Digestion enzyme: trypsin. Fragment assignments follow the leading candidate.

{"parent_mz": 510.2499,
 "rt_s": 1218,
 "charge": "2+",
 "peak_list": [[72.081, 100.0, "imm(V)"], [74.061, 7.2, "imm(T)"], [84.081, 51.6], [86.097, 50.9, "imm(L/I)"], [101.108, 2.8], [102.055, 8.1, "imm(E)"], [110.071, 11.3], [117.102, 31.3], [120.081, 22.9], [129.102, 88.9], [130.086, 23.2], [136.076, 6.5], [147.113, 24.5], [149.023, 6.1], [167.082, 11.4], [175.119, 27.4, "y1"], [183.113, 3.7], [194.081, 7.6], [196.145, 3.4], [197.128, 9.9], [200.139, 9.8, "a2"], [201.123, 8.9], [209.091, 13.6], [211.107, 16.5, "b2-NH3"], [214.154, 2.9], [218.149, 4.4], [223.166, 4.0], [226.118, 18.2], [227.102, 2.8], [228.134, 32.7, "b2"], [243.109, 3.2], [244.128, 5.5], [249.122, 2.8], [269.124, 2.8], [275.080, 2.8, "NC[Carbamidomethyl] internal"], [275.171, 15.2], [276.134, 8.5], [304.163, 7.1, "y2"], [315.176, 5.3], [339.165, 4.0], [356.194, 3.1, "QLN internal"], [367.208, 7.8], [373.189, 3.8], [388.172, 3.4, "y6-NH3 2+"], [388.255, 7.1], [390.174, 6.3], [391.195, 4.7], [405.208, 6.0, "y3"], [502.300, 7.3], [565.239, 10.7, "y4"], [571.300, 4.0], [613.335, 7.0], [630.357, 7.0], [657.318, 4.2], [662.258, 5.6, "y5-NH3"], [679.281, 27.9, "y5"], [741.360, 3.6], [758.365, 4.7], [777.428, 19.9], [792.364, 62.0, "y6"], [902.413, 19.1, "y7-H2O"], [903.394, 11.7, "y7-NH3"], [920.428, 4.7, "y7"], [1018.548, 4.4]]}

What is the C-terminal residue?
That is arginine (R).

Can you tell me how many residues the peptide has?
Residues: 8.

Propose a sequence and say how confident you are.
VQLNC[Carbamidomethyl]TER
Confidence: 99%
Probably mixed in: DKFQNIGAK/2 at m/z 510.78, with 147.113 = y1, 218.149 = y2, 244.128 = b2, 275.171 = y3, 388.255 = y4, 391.195 = b3, 502.300 = y5, 630.357 = y6, 777.428 = y7